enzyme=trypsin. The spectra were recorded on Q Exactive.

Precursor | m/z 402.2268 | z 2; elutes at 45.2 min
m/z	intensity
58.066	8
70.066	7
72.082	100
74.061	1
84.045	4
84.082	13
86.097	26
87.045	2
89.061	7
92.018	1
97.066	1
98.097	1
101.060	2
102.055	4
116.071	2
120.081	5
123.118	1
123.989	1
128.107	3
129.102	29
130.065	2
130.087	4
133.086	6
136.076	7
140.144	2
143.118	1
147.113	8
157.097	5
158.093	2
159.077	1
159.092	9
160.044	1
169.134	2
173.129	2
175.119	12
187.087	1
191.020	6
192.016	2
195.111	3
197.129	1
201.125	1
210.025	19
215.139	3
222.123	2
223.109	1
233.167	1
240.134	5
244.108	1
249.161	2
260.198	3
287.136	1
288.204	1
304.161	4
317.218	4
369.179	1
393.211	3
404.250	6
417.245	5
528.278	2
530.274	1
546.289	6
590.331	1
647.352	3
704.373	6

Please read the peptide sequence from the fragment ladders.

Charge 2+ and m/z 402.2268 put the neutral mass of the precursor at 802.439 Da.

We read the y series from the C-terminus, starting from water plus a proton (19.018):
y1 147.113: +128.095 = K
y2 260.198: +113.085 = L/I
y3 317.218: +57.020 = G
y4 404.250: +87.032 = S
y5 590.331: +186.081 = W
y6 647.352: +57.021 = G
y7 704.373: +57.021 = G
How far from the last y ion to MH+? 99.07 = V

The matching sequence is VGGWSGLK, which has a calculated mass of 802.434 Da. Note that the steps do not separate L from I.

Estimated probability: 0.99
Labelled peaks: 147.113 (y(1)) | 260.198 (y(2)) | 317.218 (y(3)) | 404.250 (y(4)) | 590.331 (y(5)) | 647.352 (y(6)) | 704.373 (y(7)) | 157.097 (b(2)) | 130.087 (y(1)-NH3) | 129.102 (a(2)) | 244.108 (int(GW)) | 72.082 (V immonium) | 84.082 (K-NH3 immonium) | 86.097 (L/I immonium) | 159.092 (W immonium)